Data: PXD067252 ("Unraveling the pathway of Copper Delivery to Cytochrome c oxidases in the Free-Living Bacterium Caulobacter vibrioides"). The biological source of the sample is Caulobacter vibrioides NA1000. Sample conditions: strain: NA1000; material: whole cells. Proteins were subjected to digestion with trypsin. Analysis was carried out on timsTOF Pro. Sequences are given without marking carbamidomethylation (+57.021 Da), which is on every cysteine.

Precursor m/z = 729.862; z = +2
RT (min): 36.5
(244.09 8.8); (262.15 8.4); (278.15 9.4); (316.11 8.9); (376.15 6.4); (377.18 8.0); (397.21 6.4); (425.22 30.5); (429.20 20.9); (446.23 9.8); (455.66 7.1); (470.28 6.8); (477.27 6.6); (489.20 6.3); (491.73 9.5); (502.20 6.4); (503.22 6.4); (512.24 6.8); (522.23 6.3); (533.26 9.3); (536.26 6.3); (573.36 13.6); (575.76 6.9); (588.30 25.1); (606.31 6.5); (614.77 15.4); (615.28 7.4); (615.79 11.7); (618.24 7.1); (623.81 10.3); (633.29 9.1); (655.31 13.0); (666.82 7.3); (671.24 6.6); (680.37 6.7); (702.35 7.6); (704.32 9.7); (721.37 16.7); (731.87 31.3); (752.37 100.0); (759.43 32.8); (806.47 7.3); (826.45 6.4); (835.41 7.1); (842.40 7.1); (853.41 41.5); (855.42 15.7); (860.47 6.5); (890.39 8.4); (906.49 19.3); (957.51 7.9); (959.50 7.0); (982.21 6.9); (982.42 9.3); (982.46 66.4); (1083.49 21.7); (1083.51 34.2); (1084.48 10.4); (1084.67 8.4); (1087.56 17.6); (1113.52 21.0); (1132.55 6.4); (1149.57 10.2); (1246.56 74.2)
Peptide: LVYTETPTEFMK
Assignment confidence: 0.99
Chemical formula: C67H103N13O21S
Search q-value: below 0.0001
From protein: M61 glycyl aminopeptidase (CCNA_03146, A0A0H3CCH2)
Protein positions: 525-536
Annotation: [(752.37, "y_6"), (1246.56, "y_10"), (982.46, "y_8"), (853.41, "y_7"), (1083.51, "y_9"), (425.22, "y_3"), (588.30, "b_5-H2O"), (429.20, "internal TETP"), (614.77, "y_10-H2O++"), (655.31, "y_5"), (491.73, "y_8++"), (278.15, "y_2"), (615.28, "y_10-NH3++"), (835.41, "y_7-H2O"), (477.27, "b_4"), (606.31, "b_5"), (536.26, "y_4-H2O")]